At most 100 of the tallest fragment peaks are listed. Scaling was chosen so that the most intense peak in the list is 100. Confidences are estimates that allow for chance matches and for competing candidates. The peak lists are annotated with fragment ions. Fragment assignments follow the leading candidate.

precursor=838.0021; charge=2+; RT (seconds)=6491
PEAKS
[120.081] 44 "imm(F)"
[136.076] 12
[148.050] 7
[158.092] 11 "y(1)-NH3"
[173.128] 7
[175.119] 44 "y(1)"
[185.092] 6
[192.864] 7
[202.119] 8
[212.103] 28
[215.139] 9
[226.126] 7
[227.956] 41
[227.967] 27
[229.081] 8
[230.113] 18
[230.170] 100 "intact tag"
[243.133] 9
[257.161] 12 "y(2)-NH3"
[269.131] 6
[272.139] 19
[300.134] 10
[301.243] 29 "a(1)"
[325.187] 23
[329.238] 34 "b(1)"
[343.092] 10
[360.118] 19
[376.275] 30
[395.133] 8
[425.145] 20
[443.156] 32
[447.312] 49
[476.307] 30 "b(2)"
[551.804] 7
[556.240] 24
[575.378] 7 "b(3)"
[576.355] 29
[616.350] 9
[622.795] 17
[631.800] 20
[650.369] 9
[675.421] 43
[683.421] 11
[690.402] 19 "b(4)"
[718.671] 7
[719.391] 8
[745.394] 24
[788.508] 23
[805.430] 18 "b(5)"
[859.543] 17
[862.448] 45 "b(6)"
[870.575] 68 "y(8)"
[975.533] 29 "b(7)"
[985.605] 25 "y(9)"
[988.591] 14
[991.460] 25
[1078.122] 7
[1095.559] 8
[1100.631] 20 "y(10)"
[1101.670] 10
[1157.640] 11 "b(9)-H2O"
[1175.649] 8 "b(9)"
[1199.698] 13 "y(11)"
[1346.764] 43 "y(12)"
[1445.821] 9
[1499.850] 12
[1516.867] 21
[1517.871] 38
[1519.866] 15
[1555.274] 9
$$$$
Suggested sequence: (tmt)-VFVDDGLISLIVR
Chance of being right: 99%
Calculated monoisotopic mass: 1673.9919 Da
Mass error: -1.3 ppm
Share of listed intensity explained: 42%
From protein: Pyruvate kinase (Pyk, O62619)
Position in protein: 177-189
Residues the ladder does not order: I8-S9, L10-V12

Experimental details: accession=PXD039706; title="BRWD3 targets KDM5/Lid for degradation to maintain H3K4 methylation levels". This sample is of Drosophila melanogaster origin. The sample: material: embryos; time: 18-24 h after egg laying; extract: anti-HA immunoprecipitation; mixed conditions: BRWD3-HA IP and Oregon-R control IP, 3 replicates each. The protease used was trypsin. The fragmentation method was HCD, and the measurements were made on Orbitrap Fusion.